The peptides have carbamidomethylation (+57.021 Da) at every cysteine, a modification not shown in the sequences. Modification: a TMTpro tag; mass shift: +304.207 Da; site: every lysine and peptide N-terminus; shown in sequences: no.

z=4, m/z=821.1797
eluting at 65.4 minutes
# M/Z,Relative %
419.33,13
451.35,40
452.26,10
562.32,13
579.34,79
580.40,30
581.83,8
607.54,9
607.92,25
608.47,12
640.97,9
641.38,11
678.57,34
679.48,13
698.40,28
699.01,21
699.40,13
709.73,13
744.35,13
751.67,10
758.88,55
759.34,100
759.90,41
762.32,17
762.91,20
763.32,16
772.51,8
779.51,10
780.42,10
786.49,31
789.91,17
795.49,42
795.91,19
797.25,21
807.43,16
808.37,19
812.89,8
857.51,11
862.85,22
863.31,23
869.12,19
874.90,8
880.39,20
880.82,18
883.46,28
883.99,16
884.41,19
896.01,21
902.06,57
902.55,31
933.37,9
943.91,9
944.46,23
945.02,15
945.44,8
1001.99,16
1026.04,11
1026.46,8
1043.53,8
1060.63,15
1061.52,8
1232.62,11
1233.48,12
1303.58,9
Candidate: NPVESTQTAGQVLEQDPTSSTEVQK (prob. 99%)
Modified residues: only the fixed ones | Elemental formula: C126[13C]14H231N33[15N]4O52 | Precursor mass error: -0.7 ppm | Share of listed intensity explained: 35% | Bonds covered: 12 of 24 | Protein match: non-specific serine/threonine protein kinase (KY5_4098c, A0A291QC80) | Protein positions: 472-496 | Protein's organism: Streptomyces formicae
Interpreted peaks:
- b12++, 759.34
- y2+, 579.34
- y1+, 451.35
- y3+, 678.57
- y2+ isotope, 580.40
- y10++, 698.40
- y13++, 883.46
- y4+, 807.43
- b7+, 1060.63
- b1+, 419.33
- b4+, 744.35
- y3+ isotope, 679.48
- b9+, 1232.62
- y1+ isotope, 452.26
- y9++, 640.97
- y14++, 933.37
- b7-NH3+, 1043.53
- b7+ isotope, 1061.52

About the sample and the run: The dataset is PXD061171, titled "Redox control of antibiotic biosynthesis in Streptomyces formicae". Material from Streptomyces formicae was analysed. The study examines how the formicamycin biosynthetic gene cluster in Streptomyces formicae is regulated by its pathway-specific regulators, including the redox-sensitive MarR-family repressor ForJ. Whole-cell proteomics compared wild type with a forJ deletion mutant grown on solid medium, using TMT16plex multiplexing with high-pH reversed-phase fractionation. The sample: material: whole-cell biomass; medium: SFM agar; time: 5 days growth. The digest was prepared with trypsin. The instrument was Orbitrap Eclipse, and the fragmentation method was CID. Fragment m/z values are accurate only to about 0.5.